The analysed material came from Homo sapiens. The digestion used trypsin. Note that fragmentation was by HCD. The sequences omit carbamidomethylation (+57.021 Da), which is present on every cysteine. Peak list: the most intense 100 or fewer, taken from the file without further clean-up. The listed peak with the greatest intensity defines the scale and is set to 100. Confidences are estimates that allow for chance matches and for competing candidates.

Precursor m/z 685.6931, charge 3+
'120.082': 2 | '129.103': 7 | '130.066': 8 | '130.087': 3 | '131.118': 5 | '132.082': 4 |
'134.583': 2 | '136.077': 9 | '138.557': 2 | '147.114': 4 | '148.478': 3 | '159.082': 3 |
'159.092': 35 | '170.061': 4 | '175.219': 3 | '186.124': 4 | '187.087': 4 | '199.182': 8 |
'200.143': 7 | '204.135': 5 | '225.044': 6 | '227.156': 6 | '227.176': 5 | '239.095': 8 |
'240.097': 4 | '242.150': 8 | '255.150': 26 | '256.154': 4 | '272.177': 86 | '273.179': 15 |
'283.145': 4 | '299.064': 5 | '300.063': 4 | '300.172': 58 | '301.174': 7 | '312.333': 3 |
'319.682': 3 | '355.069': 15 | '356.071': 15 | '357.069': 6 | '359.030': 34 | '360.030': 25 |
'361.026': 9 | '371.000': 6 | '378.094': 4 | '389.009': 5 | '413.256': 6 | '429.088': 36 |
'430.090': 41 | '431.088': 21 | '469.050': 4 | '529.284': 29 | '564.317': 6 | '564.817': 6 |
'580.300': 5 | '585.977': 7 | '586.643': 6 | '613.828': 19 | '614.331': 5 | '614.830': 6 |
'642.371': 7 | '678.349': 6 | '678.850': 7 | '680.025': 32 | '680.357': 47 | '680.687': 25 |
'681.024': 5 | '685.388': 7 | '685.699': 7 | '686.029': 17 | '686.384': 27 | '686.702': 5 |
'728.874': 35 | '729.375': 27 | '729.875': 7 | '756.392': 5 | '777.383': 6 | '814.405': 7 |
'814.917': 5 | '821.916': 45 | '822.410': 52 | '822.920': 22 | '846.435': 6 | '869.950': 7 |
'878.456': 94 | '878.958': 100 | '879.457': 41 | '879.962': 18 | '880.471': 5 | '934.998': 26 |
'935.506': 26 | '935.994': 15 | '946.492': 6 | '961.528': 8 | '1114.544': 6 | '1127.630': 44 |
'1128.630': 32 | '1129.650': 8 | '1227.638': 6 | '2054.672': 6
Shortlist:
1. WLLWTEHQYRLPPMGK (prob. 99%)
Modifications: none
Monoisotopic mass: 2054.0560 Da
Bond coverage: 11 of 15
Neutral mass: 2054.057 Da
Order taken from the database: H7-Q8, Y9-R10, P12-M14
Peak labels: y1-H2O+ = 129.10, y1-NH3+ = 130.09, Imm-Y = 136.08, y1+ = 147.11, Imm-W = 159.09, y2-H2O+ = 186.12, LL-CO internal = 199.18, y2+ = 204.14, LL internal = 227.18, a2+ = 272.18, a2+ isotope = 273.18, b2+ = 300.17, b2+ isotope = 301.17, b3+ = 413.26, y5+ = 529.28, y14+++ = 585.98, y10++ = 613.83, y10++ isotope = 614.33, y10++ 2nd isotope = 614.83, y6+ = 642.37, y11++ = 678.35, y11++ isotope = 678.85, precursor-NH3+++ = 680.03, precursor-NH3+++ isotope = 680.36, precursor-NH3+++ 2nd isotope = 680.69, precursor-NH3+++ 3rd isotope = 681.02, precursor+++ = 685.70, precursor+++ isotope = 686.03, y12++ = 728.87, y12++ isotope = 729.38, y12++ 2nd isotope = 729.88, y13++ = 821.92, y13++ isotope = 822.41, y14-NH3++ = 869.95, y14++ = 878.46, y14++ isotope = 878.96, y14++ 2nd isotope = 879.46, y14++ 3rd isotope = 879.96, y15++ = 935.00, y15++ isotope = 935.51, y8+ = 961.53